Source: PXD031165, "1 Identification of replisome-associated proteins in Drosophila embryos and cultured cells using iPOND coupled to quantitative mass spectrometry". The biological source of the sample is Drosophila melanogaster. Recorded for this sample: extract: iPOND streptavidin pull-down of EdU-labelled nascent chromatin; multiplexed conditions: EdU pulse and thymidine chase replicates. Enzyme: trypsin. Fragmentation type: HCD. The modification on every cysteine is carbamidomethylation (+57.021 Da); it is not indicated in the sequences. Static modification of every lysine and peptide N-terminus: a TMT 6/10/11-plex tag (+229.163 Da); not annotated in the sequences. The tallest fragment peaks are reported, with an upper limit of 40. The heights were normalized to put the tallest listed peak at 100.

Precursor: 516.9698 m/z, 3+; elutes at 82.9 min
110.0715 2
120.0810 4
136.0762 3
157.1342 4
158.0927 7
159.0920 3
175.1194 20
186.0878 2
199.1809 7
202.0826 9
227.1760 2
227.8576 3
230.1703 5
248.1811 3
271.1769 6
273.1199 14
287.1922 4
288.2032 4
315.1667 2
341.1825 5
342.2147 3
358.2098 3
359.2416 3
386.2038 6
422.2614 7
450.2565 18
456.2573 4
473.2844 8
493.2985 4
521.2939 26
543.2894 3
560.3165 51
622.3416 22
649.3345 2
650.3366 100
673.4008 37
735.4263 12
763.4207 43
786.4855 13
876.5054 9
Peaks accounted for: b4 at 650.3366 | y5 at 560.3165 | b5 at 763.4207 | y6 at 673.4008 | b3 at 521.2939 | a4 at 622.3416 | y1 at 175.1194 | b2 at 450.2565 | SNA internal at 273.1199 | y7 at 786.4855 | a5 at 735.4263 | b6 at 876.5054 | SN internal at 202.0826 | y4 at 473.2844 | LL-CO internal at 199.1809 | a2 at 422.2614 | y1-NH3 at 158.0927 | y2-NH3 at 271.1769 | ISNA internal at 386.2038 | tag ion at 230.1703 | b1 at 287.1922 | a3 at 493.2985 | y4-NH3 at 456.2573 | y2 at 288.2032 | y3-NH3 at 342.2147 | Y immonium at 136.0762 | y3 at 359.2416 | y5-NH3 at 543.2894 | ISN internal at 315.1667 | NA internal at 186.0878 | LL internal at 227.1760
Sequence: GYAELLISNAIR
Chance of being right: 0.99
PTMs: only the fixed ones
Molecular formula: C67[13C]4H118N17[15N]O20
Matched intensity: 94%
Bonds covered: 11 of 11
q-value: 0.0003
From protein: Large ribosomal subunit protein bL17m (mRpL17, Q9W0S6)
Order not shown by the fragments: none